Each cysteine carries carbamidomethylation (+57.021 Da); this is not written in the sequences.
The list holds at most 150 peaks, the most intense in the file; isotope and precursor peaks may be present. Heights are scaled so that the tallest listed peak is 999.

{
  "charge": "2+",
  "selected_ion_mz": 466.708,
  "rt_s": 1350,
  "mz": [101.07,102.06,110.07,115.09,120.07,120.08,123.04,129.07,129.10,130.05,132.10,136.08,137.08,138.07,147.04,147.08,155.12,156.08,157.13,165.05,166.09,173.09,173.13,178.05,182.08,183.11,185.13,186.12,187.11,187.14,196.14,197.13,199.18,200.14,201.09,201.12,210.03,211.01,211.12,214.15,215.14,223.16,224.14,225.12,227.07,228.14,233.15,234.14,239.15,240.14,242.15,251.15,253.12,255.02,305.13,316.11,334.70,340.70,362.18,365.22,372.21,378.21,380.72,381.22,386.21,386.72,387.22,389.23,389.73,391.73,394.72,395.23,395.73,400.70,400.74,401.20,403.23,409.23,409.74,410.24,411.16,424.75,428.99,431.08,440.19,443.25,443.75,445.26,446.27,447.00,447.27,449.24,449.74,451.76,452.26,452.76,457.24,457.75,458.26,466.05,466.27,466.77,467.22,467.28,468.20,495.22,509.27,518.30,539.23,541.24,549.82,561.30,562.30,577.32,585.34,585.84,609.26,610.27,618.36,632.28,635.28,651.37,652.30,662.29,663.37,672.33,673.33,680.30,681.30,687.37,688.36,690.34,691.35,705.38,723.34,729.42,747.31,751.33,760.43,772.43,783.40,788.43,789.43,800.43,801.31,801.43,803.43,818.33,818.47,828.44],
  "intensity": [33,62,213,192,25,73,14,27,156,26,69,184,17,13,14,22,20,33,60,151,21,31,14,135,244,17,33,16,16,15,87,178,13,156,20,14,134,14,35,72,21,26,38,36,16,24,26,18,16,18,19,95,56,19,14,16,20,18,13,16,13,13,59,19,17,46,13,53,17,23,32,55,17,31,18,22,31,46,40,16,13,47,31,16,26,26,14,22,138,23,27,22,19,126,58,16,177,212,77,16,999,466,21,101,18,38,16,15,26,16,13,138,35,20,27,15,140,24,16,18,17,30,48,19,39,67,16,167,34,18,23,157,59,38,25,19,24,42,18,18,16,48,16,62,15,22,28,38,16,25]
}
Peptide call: HLEDNAAY
Certainty: 0.99
Modified residues: none
Formula: C40H57N11O15
Theoretical neutral mass: 931.4036 Da
Intensity explained: 18%
Bond coverage: 5 of 7
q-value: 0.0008
From protein: Guanine nucleotide-binding protein G(z) subunit alpha (GNAZ, P19086)
Protein's organism: Homo sapiens
Measured neutral mass: 931.401 Da
Fragment ions: 102.06 [immonium E], 110.07 [immonium H], 136.08 [immonium Y], 137.08 [immonium Y 13C], 182.08 [y1], 223.16 [a2], 251.15 [b2], 253.12 [y2], 305.13 [b5²⁺], 362.18 [b3-H2O], 467.22 [a4], 495.22 [b4], 609.26 [b5], 610.27 [b5 13C], 652.30 [a6], 662.29 [b6-H2O], 680.30 [b6], 681.30 [b6 13C], 723.34 [a7], 751.33 [b7]

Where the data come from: Source organism: Homo sapiens. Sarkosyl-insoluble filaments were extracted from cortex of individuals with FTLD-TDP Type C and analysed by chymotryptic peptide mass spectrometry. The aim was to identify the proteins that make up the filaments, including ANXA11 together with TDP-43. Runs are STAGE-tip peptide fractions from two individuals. Sample details: material: prefrontal cortex, sarkosyl-insoluble filament extract; clinical group: FTLD-TDP type C; extract: sarkosyl-insoluble, chymotrypsin digest; fraction: 1. Proteins were subjected to digestion with chymotrypsin. Note that the data were acquired on Q Exactive Plus with HCD fragmentation.